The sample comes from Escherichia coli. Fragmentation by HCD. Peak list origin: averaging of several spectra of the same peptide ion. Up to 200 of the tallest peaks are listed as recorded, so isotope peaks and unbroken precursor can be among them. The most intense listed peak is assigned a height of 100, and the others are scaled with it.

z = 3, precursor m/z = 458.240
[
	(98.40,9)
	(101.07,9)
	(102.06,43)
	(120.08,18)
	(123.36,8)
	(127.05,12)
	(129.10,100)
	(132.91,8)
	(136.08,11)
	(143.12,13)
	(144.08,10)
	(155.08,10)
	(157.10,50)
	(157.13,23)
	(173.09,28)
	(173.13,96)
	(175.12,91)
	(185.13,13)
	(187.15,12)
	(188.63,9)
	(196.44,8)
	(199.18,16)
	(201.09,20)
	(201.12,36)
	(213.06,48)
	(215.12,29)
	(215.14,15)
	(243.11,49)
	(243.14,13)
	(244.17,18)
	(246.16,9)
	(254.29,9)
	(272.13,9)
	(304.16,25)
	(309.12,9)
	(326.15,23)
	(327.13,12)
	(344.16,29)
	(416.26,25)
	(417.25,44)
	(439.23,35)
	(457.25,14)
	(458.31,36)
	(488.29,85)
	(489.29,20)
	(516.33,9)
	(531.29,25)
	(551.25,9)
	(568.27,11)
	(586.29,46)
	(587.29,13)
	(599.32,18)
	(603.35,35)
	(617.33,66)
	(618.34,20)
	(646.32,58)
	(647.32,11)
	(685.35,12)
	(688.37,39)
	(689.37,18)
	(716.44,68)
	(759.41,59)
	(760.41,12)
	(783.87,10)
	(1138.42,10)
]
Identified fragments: 102.06 (Imm-E), 144.08 (a1), 175.12 (y1), 215.12 (a2), 243.11 (b2), 272.13 (int AEA), 304.16 (y2), 326.15 (b3-H2O), 327.13 (b3-NH3), 344.16 (b3), 417.25 (y3), 439.23 (b4-H2O), 488.29 (y4), 489.29 (y4 isotope), 568.27 (b5-H2O), 586.29 (b5), 587.29 (b5 isotope), 599.32 (y5-H2O), 617.33 (y5), 618.34 (y5 isotope), 685.35 (b6), 688.37 (y6), 689.37 (y6 isotope)
Proposed sequence: [+57.0215]-NATLEVAEALER - almost certain
PTMs: carbamidomethylation on the N-terminus | Elemental formula: C57H97N17O22 | Theoretical neutral mass: 1371.6994 Da | Bond coverage: 9 of 11 | Organism: Escherichia coli | Order taken from the database: N1-A2, L4-E5